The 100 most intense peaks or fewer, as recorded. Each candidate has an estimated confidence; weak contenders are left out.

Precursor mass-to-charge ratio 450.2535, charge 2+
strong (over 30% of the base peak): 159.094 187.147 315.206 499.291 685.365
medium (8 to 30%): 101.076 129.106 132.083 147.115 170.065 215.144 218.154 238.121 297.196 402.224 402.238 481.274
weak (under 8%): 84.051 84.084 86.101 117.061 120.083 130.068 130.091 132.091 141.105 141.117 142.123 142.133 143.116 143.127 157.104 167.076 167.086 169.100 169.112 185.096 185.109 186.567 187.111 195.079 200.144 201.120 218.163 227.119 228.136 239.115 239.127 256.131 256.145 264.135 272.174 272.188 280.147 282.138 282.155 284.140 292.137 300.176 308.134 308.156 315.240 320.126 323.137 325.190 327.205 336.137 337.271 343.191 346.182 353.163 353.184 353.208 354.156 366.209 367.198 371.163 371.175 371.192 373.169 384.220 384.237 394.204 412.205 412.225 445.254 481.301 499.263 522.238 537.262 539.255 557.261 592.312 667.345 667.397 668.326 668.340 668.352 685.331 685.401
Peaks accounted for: y1 at 147.115, y2 at 218.154, y3 at 315.206, y4 at 402.238, y5 at 499.291, y6 at 685.365, y6++ at 343.191, b2 at 215.144, y3-H2O at 297.196, y5-H2O at 481.274, y6-NH3 at 668.340, a2 at 187.147, internal-PA-CO at 141.105, internal-PA at 169.100, internal-SPA-H2O at 238.121, internal-SPA at 256.131, internal-WP-CO at 256.145, internal-WP at 284.140, internal-LW at 300.176, internal-WPS-H2O at 353.163, internal-PSPA at 353.184, internal-WPS at 371.175, Imm-W at 159.094
Proposed sequence: TLWPSPAK - very strong
Cleavages seen: 6 of 7; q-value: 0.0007; Precursor neutral mass: 898.492 Da

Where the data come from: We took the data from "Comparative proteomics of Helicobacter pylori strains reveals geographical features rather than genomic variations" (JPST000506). Recorded for this sample: organism: Helicobacter pylori. Enzyme used for proteolysis: trypsin.